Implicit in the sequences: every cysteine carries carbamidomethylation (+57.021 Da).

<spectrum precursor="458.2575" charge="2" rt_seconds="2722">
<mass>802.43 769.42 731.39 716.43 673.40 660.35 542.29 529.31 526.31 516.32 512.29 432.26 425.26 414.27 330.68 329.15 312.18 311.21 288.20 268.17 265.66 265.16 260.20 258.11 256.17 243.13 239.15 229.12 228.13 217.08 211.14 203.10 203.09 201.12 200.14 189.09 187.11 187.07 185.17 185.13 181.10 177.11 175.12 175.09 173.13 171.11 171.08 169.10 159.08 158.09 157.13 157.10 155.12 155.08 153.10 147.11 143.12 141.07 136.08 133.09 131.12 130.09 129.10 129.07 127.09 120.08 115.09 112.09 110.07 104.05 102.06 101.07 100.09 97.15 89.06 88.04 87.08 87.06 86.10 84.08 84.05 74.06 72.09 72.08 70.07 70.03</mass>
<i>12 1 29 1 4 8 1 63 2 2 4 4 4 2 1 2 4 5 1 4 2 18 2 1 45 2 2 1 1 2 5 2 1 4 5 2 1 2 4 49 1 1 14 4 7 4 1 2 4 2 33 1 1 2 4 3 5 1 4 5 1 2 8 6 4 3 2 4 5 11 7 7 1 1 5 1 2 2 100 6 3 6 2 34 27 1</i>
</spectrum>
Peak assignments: 70.07 = imm. P | 86.10 = imm. L/I | 104.05 = imm. M | 112.09 = imm. R-NH3 | 127.09 = PG-CO internal | 143.12 = GL-CO internal | 155.08 = PG internal | 157.13 = a2 | 158.09 = y1-NH3 | 171.11 = GL internal | 173.13 = LS-CO internal | 175.09 = AM-CO internal | 175.12 = y1 | 185.13 = b2 | 201.12 = LS internal | 203.09 = AM internal | 256.17 = b3 | 265.16 = y5++ | 268.17 = PGL internal | 330.68 = y6++ | 432.26 = y4 | 512.29 = y5-NH3 | 529.31 = y5 | 660.35 = y6 | 731.39 = y7 | 802.43 = y8
Matches: {"LAAMPGLSR": "99%"}
PTMs: none; Elemental formula: C39H70N12O11S; Theoretical neutral mass: 914.5008 Da; Mass error: -0.4 ppm; Share of listed intensity explained: 70%; Cleavages seen: 6 of 8

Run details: Sample: Paracoccus denitrificans PD1222. Recorded for this sample: strain: PD1222; material: cells; time: mid-exponential phase; extract: SDS lysate, tryptic peptides (SP3). The digestion used trypsin. Source instrument: Q Exactive.